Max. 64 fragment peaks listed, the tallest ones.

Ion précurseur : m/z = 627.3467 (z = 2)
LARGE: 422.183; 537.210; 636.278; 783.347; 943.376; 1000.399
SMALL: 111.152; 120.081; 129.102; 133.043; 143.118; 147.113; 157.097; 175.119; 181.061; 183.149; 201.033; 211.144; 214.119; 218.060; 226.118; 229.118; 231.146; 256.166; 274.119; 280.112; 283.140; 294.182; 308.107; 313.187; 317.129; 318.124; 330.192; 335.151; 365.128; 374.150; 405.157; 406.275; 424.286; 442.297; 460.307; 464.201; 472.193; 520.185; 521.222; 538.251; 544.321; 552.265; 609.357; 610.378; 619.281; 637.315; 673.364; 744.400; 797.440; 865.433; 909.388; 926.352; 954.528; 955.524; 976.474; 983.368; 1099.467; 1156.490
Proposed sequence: AVEPLAEAGAVAR (confidence 0.90)
Mods: none
Chemical formula: C54H92N16O18
Theoretical neutral mass: 1252.6776 Da
Matched intensity: 4%
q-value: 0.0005
Organism: Mycobacterium tuberculosis
Order not shown by the fragments: A1-E3, P4-L5, A8-A12
Identified fragments:
a2 143.118
y1 175.119
y6 544.321
y7 673.364
y8 744.400
y10 954.528
Looks chimeric with: VGVGC(cam)FVDSC(cam)R, 2+, precursor 628.28. Ions: b2 157.097, b3 256.166, b4 313.187, y2 335.151, y3 422.183, y4 537.210, y5 636.278, y6 783.347, y7 943.376, y8 1000.399, y9 1099.467, y10 1156.490

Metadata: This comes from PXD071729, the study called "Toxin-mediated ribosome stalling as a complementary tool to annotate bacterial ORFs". Sampled organism(s): Mycobacterium tuberculosis H37Rv. Protease: trypsin. Source instrument: Orbitrap Eclipse.